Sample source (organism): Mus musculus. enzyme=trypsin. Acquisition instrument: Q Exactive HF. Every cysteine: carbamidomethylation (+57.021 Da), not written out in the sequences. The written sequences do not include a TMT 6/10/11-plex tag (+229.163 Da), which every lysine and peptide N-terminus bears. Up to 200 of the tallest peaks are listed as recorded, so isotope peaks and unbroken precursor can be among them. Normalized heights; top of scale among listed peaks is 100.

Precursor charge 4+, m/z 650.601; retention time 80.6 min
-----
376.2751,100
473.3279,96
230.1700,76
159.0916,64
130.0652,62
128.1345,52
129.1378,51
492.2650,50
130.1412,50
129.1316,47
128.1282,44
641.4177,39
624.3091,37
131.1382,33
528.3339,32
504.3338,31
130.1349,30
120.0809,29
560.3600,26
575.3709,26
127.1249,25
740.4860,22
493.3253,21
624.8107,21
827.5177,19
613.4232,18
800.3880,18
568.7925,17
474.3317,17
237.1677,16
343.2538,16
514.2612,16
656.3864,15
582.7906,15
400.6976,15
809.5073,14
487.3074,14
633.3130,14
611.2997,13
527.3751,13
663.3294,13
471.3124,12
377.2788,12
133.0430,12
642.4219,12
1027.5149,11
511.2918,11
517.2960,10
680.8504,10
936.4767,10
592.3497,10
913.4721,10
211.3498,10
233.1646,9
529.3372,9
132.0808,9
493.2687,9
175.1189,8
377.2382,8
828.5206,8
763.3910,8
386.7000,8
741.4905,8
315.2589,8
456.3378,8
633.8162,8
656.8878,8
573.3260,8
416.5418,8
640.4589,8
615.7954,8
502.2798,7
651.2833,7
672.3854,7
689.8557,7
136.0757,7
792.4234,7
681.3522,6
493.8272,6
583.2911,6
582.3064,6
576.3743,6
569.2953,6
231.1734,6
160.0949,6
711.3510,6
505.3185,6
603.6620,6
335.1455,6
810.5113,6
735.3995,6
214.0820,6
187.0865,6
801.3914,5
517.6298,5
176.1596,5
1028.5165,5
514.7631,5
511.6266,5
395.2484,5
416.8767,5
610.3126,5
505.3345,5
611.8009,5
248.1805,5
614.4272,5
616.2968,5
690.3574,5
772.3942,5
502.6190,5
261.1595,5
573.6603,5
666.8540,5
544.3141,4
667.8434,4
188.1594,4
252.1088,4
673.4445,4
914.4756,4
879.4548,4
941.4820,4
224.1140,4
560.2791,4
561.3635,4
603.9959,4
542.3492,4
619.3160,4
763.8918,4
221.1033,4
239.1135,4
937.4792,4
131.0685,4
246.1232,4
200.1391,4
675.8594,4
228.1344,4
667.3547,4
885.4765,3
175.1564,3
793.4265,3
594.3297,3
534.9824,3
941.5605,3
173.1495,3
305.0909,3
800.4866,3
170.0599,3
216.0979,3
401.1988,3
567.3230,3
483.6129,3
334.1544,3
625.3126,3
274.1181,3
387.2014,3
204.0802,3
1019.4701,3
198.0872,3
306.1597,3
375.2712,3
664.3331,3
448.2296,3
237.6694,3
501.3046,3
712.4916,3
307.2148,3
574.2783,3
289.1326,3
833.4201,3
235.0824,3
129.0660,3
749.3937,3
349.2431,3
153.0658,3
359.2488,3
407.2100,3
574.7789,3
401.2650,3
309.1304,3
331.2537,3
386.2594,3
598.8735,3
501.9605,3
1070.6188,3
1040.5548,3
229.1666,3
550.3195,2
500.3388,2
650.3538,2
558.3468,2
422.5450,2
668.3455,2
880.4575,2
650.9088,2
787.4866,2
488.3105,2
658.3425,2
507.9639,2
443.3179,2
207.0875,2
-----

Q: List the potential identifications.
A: {"FN[+0.9840]GGGHINHTIFWTNLSPK": "99%"}

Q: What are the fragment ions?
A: [(120.08, "Imm-F"), (127.12, "reporter ion"), (128.13, "reporter ion"), (128.13, "reporter ion"), (129.13, "reporter ion"), (129.14, "reporter ion"), (130.13, "reporter ion"), (130.14, "reporter ion"), (131.14, "reporter ion"), (159.09, "Imm-W"), (160.09, "Imm-W isotope"), (198.09, "int(TN-H2O)"), (200.14, "int(IN-CO)"), (216.10, "int(TN)"), (221.10, "int(HT-H2O)"), (224.11, "int(NH-CO)"), (228.13, "int(IN)"), (230.17, "tag ion"), (231.17, "tag ion isotope"), (233.16, "int(IF-CO)"), (237.17, "y2++"), (237.67, "y2++ isotope"), (239.11, "int(HT)"), (252.11, "int(NH)"), (261.16, "int(IF)"), (306.16, "int(FW-CO)"), (309.13, "int(GGGH)"), (334.15, "int(FW)"), (349.24, "a1"), (359.25, "y1-NH3"), (376.28, "y1"), (377.24, "b1"), (377.28, "y1 isotope"), (400.70, "b6++"), (401.20, "b6++ isotope"), (422.55, "b10+++"), (448.23, "b7-H2O++"), (473.33, "y2"), (474.33, "y2 isotope"), (492.27, "b2"), (493.27, "b2 isotope"), (514.26, "b8++"), (514.76, "b8++ isotope"), (542.35, "y3-H2O"), (560.36, "y3"), (561.36, "y3 isotope"), (574.28, "b9-NH3++"), (574.78, "b9-NH3++ isotope"), (582.79, "b9++"), (583.29, "b9++ isotope"), (624.31, "b10-H2O++"), (624.81, "b10-H2O++ isotope"), (625.31, "b10-H2O++ 2nd isotope"), (633.31, "b10++"), (633.82, "b10++ isotope"), (663.33, "b5"), (664.33, "b5 isotope"), (673.44, "y4"), (680.85, "b11-H2O++"), (681.35, "b11-H2O++ isotope"), (689.86, "b11++"), (690.36, "b11++ isotope"), (763.39, "b12++"), (763.89, "b12++ isotope"), (772.39, "a6"), (787.49, "y5"), (800.39, "b6"), (801.39, "b6 isotope"), (885.48, "a7"), (913.47, "b7"), (914.48, "b7 isotope"), (1027.51, "b8"), (1028.52, "b8 isotope")]

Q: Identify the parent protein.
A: Superoxide dismutase [Mn], mitochondrial (Sod2, P09671), residues 90 to 108.

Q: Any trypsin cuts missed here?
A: No missed sites.